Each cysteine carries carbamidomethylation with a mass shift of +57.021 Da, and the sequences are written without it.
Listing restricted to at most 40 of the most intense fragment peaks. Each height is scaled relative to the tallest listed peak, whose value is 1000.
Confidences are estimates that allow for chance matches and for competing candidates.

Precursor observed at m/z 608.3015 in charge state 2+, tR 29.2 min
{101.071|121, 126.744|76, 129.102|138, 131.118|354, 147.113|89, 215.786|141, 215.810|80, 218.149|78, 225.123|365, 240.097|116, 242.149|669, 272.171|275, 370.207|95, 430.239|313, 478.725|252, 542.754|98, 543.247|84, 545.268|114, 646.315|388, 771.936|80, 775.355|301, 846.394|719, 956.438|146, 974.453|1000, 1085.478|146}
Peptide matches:
* LQQAETDSAPR (confidence 99%)
Modified residues: none
Marked peaks: y2 272.17, y4 430.24, y5 545.27, y6 646.32, y7 775.36, y8 846.39, y9 974.45, b2 242.15, b3 370.21, y9-H2O 956.44, y9-H2O 2+ 478.73, y10-NH3 1085.48, y10-H2O 2+ 542.75, y10-NH3 2+ 543.25, b2-NH3 225.12, immonium Q 101.07

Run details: Proteins were cut into peptides with trypsin. Recorded on Q Exactive HF.